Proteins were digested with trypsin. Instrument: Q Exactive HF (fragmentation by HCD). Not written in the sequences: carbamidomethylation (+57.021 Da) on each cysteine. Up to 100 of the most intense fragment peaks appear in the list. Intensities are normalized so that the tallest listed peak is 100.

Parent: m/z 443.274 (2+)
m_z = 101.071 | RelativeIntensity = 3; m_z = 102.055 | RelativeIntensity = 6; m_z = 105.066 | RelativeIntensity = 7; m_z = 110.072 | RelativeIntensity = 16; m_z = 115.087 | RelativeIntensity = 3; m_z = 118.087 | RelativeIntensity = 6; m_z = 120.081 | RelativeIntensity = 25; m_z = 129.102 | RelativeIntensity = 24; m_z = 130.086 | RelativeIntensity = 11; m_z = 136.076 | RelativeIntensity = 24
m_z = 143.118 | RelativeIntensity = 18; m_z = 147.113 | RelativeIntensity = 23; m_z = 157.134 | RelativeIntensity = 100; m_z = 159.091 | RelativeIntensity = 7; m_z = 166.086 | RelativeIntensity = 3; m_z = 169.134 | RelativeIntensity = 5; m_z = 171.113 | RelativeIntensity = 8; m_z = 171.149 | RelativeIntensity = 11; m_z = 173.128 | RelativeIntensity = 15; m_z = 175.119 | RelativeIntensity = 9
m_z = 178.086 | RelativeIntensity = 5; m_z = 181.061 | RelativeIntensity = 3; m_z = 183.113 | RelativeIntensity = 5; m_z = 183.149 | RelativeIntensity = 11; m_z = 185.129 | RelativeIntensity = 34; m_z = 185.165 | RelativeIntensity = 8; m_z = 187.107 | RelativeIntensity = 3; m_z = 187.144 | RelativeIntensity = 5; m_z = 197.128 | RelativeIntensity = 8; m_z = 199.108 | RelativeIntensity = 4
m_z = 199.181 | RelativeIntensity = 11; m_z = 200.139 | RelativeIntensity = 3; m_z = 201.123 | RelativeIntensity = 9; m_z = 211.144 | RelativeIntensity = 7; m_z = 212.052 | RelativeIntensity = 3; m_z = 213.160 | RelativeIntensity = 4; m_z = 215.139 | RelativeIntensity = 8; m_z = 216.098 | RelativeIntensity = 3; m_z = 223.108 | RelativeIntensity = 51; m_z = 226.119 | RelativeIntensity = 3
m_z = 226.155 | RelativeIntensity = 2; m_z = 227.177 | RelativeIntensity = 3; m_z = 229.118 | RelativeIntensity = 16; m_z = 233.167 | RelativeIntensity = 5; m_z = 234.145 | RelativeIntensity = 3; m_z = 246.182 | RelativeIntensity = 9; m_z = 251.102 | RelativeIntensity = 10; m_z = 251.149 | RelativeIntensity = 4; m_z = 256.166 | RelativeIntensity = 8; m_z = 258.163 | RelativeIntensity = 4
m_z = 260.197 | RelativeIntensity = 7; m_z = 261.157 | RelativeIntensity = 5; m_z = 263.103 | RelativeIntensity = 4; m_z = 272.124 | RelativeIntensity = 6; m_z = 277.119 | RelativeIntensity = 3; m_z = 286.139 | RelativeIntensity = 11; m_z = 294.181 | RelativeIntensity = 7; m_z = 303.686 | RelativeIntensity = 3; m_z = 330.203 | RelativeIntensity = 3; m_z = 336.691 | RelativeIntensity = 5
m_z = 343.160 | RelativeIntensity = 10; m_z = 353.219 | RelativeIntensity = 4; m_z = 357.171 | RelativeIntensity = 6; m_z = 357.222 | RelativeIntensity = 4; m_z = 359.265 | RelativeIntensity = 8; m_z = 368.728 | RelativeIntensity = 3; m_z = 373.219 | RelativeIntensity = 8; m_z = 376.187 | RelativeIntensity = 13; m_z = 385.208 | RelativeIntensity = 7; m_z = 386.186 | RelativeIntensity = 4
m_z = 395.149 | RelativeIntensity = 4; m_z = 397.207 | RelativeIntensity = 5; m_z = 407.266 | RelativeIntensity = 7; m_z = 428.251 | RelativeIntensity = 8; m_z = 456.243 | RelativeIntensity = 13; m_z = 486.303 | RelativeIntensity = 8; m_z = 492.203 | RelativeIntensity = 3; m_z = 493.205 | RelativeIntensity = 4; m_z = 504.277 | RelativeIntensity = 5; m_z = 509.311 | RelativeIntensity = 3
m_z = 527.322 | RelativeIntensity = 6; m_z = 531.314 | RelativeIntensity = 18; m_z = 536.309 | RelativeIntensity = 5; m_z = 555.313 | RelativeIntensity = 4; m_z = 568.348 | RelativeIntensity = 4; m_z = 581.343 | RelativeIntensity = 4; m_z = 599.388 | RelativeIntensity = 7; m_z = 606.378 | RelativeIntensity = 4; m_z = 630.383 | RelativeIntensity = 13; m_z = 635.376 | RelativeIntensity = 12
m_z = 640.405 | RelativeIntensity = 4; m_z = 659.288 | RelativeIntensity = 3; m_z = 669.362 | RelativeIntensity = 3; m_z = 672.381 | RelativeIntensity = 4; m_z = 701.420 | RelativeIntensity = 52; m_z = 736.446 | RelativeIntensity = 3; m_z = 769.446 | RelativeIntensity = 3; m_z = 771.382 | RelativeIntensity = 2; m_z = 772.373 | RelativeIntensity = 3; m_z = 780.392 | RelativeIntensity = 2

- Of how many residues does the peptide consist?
  Length: 9 residues.

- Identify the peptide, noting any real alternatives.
  AIAVGDLVK
Estimated probability: 99%

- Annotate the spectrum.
  157.134	a2+
701.420	y7+
185.129	b2+
129.102	y1-H2O+
147.113	y1+
531.314	y5+
630.383	y6+
286.139	internal-GDL
130.086	y1-NH3+
343.160	internal-AVGD
246.182	y2+
256.166	b3+
359.265	y3+
385.208	internal-VGDL
272.124	internal-VGD